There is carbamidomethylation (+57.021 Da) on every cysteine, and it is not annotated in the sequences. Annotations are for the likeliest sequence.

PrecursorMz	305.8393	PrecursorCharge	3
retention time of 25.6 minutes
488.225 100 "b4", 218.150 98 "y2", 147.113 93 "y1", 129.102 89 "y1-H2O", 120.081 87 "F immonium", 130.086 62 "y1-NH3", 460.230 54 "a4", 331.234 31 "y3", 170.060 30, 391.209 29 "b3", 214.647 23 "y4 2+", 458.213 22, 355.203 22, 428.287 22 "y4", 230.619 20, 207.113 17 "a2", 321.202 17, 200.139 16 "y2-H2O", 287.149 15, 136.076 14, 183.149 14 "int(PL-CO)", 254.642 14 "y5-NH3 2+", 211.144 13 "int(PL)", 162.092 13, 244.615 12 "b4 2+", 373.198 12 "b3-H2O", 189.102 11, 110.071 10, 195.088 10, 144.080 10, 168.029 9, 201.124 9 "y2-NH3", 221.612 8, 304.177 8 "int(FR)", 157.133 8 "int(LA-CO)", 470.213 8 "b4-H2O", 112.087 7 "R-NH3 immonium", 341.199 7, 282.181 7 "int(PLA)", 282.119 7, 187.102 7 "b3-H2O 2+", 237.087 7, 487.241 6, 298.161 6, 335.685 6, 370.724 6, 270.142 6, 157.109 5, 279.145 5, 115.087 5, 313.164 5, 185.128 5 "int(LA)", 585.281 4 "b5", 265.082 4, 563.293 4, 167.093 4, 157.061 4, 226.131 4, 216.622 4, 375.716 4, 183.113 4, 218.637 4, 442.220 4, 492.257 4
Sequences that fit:
* SFRN[-17.0265]PLAK (90%)
Formula: C42H66N12O11; Monoisotopic mass: 914.4974 Da; Species: Mus musculus; Measured neutral mass: 914.496 Da; Stretches of unproven order: S1-R3

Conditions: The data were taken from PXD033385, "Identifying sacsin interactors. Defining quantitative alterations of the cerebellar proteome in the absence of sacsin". Species listed for the study: Homo sapiens and Mus musculus. Experimental condition: strain: C57BL/6; material: cerebellum; genotype: wild type; extract: whole tissue lysate (8 M urea); method: Orbitrap Exploris 480. The protein sample was treated with trypsin for digestion. Which fragmentation method? HCD.